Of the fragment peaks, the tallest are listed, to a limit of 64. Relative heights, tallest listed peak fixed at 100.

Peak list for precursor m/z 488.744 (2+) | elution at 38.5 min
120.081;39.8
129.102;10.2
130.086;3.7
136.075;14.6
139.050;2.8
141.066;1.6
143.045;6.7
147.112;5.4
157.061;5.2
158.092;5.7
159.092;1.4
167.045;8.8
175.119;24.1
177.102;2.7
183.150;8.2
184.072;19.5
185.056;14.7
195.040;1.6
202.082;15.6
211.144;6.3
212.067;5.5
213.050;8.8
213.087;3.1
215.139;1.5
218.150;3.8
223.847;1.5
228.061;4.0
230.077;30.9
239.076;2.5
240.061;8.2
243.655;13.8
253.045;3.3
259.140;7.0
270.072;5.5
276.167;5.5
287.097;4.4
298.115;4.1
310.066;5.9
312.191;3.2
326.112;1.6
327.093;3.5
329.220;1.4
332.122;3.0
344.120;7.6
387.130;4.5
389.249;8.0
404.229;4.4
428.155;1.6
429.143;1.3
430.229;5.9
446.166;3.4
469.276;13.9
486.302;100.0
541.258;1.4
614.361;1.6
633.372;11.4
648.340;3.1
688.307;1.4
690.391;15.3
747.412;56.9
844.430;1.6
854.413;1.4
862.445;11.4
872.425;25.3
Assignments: {"120.081": "immonium F", "158.092": "y1-NH3", "175.119": "y1", "183.150": "PL-CO internal", "202.082": "a2", "211.144": "PL internal", "212.067": "b2-H2O", "213.050": "b2-NH3", "215.139": "LT internal", "230.077": "b2", "243.655": "y4²⁺", "259.140": "y2-NH3", "270.072": "b3-NH3", "276.167": "y2", "287.097": "b3", "312.191": "PLT internal", "326.112": "b4-H2O", "327.093": "b4-NH3", "344.120": "b4", "389.249": "y3", "469.276": "y4-NH3", "486.302": "y4", "633.372": "y5", "690.391": "y6", "747.412": "y7", "844.430": "y8-H2O", "862.445": "y8"}
Possible identities: {"NDGGFPLTR": "confident, 99%"}
Calculated mass: 975.4774 Da
Intensity explained: 68%
Backbone bonds with an ion: 8 of 8
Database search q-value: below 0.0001
Taxon: Mus musculus
Observed mass: 975.473 Da

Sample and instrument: The sample derives from Mus musculus. Sample conditions: material: male germ cells; time: round spermatids; fraction: fraction 1. The protease here was trypsin. Acquisition details: instrument Q Exactive HF, fragmentation HCD.